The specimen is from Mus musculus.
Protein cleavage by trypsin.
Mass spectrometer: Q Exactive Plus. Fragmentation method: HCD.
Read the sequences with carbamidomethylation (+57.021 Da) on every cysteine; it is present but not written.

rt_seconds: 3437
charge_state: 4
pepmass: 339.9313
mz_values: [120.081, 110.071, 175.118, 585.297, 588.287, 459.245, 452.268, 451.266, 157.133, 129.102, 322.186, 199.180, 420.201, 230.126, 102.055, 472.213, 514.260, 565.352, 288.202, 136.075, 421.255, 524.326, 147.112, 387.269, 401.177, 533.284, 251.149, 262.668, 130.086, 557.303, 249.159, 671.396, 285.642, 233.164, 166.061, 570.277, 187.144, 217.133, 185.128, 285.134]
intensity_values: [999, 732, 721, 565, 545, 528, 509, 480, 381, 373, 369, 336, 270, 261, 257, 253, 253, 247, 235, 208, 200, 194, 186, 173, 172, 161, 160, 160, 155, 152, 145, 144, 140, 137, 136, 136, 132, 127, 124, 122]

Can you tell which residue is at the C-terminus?
Arginine, symbol R.

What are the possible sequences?
AIRDEAIEHFR (99%)

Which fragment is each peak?
E immonium 102.055; H immonium 110.071; F immonium 120.081; a(2) 157.133; y(1) 175.118; b(2) 185.128; y(3)^2 230.126; internal HF 285.134; y(4)-H2O^2 285.642; y(2) 322.186; internal RDE 401.177; y(3) 459.245; internal RDEA 472.213; internal IRDE 514.260; a(5) 557.303; y(4)-H2O 570.277; b(5) 585.297; y(4) 588.287

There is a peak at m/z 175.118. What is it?
m/z 175.118: y(1), the last residue (R), charge 1+.